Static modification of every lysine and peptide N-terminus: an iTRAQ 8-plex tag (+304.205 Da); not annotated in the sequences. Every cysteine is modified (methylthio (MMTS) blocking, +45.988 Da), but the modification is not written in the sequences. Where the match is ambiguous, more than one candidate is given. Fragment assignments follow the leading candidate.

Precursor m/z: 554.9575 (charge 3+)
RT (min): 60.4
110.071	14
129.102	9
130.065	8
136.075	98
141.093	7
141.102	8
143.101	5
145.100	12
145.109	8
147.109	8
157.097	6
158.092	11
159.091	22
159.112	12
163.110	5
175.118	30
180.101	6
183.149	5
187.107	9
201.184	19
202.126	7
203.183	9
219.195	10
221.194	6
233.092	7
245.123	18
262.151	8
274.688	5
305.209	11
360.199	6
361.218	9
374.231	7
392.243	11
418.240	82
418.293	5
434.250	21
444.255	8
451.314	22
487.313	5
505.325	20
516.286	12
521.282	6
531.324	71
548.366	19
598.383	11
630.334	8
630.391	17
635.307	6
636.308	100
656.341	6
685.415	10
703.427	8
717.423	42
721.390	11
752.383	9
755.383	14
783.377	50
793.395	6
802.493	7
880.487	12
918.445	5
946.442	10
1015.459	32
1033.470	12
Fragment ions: {"175.118": "y1+ +R", "262.151": "y2+ +S", "361.218": "y3+ +V", "418.240": "y4+ +G", "531.324": "y5+ +L", "630.391": "y6+ +V", "717.423": "y7+ +S", "880.487": "y8+ +Y", "434.250": "b1+ +E", "521.282": "b2+ +S", "636.308": "b3+ +D", "783.377": "b4+ +F", "946.442": "b5+ +Y", "1033.470": "b6+ +S", "158.092": "y1-NH3+", "245.123": "y2-NH3+", "1015.459": "b6-H2O+", "755.383": "a4+", "918.445": "a5+", "129.102": "int GV-CO", "157.097": "int GV", "159.112": "int SV-CO", "187.107": "int SV", "136.075": "imm Y", "305.209": "intact tag"}
Best candidate: ESDFYSVLGVSR
Confidence: 0.99
Modifications: only the fixed ones; Calculated mass: 1661.8568 Da; Explained intensity: 65%; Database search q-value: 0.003; Order not shown by the fragments: none

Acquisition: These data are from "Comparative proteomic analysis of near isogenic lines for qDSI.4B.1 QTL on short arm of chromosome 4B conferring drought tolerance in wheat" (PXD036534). The sample comes from Triticum aestivum. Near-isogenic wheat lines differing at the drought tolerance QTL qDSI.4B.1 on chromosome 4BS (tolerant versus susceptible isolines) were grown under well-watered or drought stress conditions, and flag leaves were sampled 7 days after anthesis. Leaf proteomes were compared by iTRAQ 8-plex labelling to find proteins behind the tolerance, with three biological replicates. The sample: strain: near-isogenic line pair qDSI.4B.1-8; material: flag leaf; time: 7 days after anthesis; fraction: 8. The peptides result from digestion with trypsin. The data come from Q Exactive HF.